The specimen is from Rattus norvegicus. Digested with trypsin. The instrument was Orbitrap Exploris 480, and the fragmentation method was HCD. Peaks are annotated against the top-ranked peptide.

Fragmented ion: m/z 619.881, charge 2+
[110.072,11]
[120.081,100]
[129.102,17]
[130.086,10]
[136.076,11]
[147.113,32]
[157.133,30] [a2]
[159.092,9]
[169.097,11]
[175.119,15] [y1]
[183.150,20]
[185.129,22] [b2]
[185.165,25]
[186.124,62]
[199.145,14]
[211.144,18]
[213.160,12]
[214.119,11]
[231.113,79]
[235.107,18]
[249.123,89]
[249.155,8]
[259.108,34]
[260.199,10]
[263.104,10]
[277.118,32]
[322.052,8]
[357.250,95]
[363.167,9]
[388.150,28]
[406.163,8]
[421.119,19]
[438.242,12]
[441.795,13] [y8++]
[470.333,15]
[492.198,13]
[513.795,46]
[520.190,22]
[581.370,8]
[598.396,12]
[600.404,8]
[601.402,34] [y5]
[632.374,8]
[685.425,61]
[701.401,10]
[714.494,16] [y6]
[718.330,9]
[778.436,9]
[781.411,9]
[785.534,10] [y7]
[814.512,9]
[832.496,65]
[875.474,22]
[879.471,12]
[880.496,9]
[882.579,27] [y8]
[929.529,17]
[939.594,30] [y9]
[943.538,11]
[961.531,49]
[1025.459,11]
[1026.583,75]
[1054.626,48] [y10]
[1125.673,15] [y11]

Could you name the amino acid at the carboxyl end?
That is arginine (R).

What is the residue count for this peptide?
Peptide length = 12 residues.

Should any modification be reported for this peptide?
The answer is no.

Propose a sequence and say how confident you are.
#1 IADGPALTLLVR: very high, 99%

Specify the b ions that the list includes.
b2.

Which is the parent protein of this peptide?
Ubiquitin-protein ligase E3C (Ube3c, D3ZHB7), residues 88 to 99.